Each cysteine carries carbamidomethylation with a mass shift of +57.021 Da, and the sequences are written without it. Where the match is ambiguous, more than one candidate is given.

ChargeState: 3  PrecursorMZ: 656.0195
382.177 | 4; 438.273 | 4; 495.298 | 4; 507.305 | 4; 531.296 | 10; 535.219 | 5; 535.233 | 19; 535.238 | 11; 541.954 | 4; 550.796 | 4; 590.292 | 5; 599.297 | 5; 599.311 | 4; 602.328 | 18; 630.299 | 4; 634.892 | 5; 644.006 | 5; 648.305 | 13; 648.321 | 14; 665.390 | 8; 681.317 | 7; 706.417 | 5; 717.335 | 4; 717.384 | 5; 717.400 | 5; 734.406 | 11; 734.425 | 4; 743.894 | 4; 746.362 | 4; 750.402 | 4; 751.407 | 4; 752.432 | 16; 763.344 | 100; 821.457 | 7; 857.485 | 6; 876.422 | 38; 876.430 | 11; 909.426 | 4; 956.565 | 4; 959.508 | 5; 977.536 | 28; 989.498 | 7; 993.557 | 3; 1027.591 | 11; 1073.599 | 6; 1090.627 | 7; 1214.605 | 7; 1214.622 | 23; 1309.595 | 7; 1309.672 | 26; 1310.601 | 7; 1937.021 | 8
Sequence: VGPALNLSPQLIN[Deamidated]LMNDR
Confidence in the match: 90%
Runners-up: -
Mods: deamidation on N13; Theoretical neutral mass: 1965.0353 Da; Error: +0.7 ppm; Cleavages seen: 8 of 17; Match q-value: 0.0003; From protein: Uncharacterized protein (A0A6M4B741); Location: 469-486; Precursor neutral mass: 1965.037 Da
Interpreted peaks: 535.233 y4, 648.321 y5, 763.344 y6, 382.177 y6^2, 876.422 y7, 989.498 y8, 1214.622 y10, 438.273 b5, 665.390 b7, 752.432 b8, 977.536 b10, 1090.627 b11, 630.299 y5-18, 599.297 y10-17^2, 734.425 b8-18, 1073.599 b11-17

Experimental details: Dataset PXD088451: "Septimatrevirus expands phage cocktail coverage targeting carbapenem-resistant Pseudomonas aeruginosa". The peptides come from proteins digested with trypsin. Instrument used: timsTOF HT.